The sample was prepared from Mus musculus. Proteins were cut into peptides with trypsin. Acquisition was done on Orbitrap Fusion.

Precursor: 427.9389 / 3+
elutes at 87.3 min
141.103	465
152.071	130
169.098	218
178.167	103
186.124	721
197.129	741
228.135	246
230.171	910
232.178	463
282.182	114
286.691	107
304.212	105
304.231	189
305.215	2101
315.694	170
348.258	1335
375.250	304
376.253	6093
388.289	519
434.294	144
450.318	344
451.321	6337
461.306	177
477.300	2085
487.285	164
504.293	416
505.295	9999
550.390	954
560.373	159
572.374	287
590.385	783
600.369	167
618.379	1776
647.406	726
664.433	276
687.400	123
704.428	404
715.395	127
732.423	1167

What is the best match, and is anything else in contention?
(+304.21)-AIADGVK(+304.21) (0.95)

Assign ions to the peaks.
y1: 451.321
y2: 550.390
y3²⁺: 304.212
b1: 376.253
b3: 560.373
b5: 732.423
y1-NH3: 434.294
y3-NH3: 590.385
y4-H2O: 704.428
a1: 348.258
tag ion: 305.215

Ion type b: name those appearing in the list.
b1, b3 and b5.

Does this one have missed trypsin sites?
None present.

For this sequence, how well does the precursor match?
Since the calculated m/z is 427.9389, the error works out to 0.0 ppm.